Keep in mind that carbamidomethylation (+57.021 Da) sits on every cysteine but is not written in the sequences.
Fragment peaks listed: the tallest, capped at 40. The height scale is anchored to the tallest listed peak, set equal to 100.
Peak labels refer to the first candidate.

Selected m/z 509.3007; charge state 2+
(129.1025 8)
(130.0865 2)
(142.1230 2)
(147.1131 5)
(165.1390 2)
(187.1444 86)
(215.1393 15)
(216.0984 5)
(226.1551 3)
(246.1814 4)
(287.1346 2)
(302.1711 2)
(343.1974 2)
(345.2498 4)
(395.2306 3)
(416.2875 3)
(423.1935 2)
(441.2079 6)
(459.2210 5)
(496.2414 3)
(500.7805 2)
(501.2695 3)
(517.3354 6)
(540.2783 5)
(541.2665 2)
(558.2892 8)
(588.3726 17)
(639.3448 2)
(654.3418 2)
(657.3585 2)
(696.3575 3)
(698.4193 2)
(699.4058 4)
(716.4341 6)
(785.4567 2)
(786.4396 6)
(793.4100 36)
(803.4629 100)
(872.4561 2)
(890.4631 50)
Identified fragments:
| m/z | ion |
|---|---|
| 803.46 | y8 |
| 187.14 | a2 |
| 588.37 | y6 |
| 215.14 | b2 |
| 129.10 | y1-H2O |
| 716.43 | y7 |
| 517.34 | y5 |
| 786.44 | y8-NH3 |
| 216.10 | int. SQ |
| 147.11 | y1 |
| 699.41 | y7-NH3 |
| 246.18 | y2 |
| 345.25 | y3 |
| 416.29 | y4 |
| 501.27 | b5 |
| 343.20 | int. ATAV |
| 785.46 | y8-H2O |
| 130.09 | y1-NH3 |
| 287.13 | int. SQA |
| 302.17 | b3 |
| 698.42 | y7-H2O |
Peptide: TISQATAVVK (99%)
Mods: none; Error: +0.2 ppm; Explained intensity: 67%; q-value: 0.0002; Protein match: Mitochondrial import inner membrane translocase subunit TIM44 (LOC113495777, A0A7E5VQA4); Position in protein: 169-178; Organism: Trichoplusia ni; Residues the ladder does not order: T1-I2

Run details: The study's record names Spodoptera frugiperda and Trichoplusia ni. Sample details: strain: High Five; material: cells; extract: tryptic peptides, high pH reversed-phase prefractionated; method: MaxQuant Andromeda peak list, HCD FTMS. Protease: trypsin. Where isotope peaks gave a fragment's charge, it was converted to its singly charged m/z.